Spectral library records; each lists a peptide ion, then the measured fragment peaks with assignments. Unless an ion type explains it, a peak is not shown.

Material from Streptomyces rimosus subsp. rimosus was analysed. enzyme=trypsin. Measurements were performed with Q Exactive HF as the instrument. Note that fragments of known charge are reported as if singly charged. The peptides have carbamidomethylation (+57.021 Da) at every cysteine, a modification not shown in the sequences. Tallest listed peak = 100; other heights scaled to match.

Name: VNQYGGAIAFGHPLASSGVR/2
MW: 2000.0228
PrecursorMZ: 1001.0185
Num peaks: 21
175.120 12 y1
214.119 8 b2
243.110 7 internal NQ
342.178 16 b3
505.270 5 y5
576.309 5 y6
673.293 7 b7-NH3
690.321 4 b7
786.452 62 y8
923.509 12 y9
980.529 35 y10
1127.597 34 y11
1198.634 64 y12
1311.720 26 y13
1382.746 9 y14
1439.781 8 y15
1496.800 48 y16
1659.865 18 y17
1770.902 10 y18-NH3
1901.948 4 y19
2001.026 100 prec
Confidence: very strong

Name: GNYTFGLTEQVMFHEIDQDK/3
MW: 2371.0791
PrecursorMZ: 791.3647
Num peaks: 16
172.072 63 b2
262.139 31 y2
306.143 25 internal TFG
335.136 27 b3
505.227 32 y4
618.311 29 y5
747.353 31 y6
884.413 73 y7
1031.483 69 y8
1162.524 100 y9
1261.590 53 y10
1372.624 42 y11-NH3
1389.655 37 y11
1518.695 22 y12
1619.740 64 y13
1789.845 51 y15
Confidence: very strong

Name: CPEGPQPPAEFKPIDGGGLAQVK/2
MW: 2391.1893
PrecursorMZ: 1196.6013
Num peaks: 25
226.119 5 internal PQ
258.092 3 b2
283.141 3 internal GPQ
387.134 10 b3
444.156 7 b4
445.276 5 y4
509.236 4 internal PEGPQ
541.208 3 b5
652.240 5 b6-NH3
669.266 24 b6
729.428 21 y8
844.454 4 y9
975.030 4 y19^2
1054.593 26 y11
1063.459 4 b10
1329.755 7 y13
1338.611 3 b12
1458.805 3 y14
1626.888 11 y16
1663.779 10 b15
1706.918 5 y17-NH3
1723.943 100 y17
2006.080 11 y20
2147.029 3 b21
2392.213 54 prec
Confidence: very strong

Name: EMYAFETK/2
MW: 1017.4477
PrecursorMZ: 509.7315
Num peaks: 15
74.061 14 immonium T
84.045 29 immonium E-H2O
84.082 37 immonium K-NH3
102.056 38 a1
120.081 36 immonium F
129.103 58 y1-H2O
130.087 25 y1-NH3
136.076 100 immonium Y
147.113 48 y1
233.096 17 a2
248.161 36 y2
359.194 14 y3-H2O
524.273 17 y4
595.309 22 y5
758.376 16 y6
Confidence: very strong

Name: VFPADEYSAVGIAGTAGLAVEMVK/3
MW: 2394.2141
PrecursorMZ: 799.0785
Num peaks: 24
171.113 13 internal AV
185.129 14 internal IA
219.150 58 a2
242.151 13 internal GIA
247.145 26 b2
284.124 26 internal PAD
377.223 19 y3
413.167 25 internal PADE
506.268 29 y4
576.230 17 internal PADEY
605.336 25 y5
676.373 39 y6
846.478 100 y8
917.517 42 y9
962.431 11 b9-H2O
980.437 19 b9
1018.562 25 y10
1057.571 14 y11-H2O
1075.584 82 y11
1128.613 33 y12-H2O
1136.532 19 b11
1146.619 52 y12
1298.725 15 y14-H2O
1316.729 15 y14
Confidence: very strong

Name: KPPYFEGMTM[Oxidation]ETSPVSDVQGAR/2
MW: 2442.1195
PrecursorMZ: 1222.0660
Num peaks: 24
175.119 12 y1
226.156 10 b2
305.199 5 b3-H2O
358.176 4 internal PPY
505.249 5 internal PPYF
530.306 29 y5
634.284 10 internal PPYFE
732.362 7 y7
762.386 10 b6
928.485 14 y9
950.445 5 b8
1015.520 11 y10
1116.572 10 y11
1245.610 8 y12
1429.690 9 y14-CH4SO
1617.762 16 y16-CH4SO
1681.761 12 y16
1746.803 5 y17-CH4SO
1810.802 5 y17
2153.986 30 y20-CH4SO
2217.986 34 y20
2251.040 100 y21-CH4SO
2297.038 5 y21-H2O
2315.036 93 y21
Confidence: very strong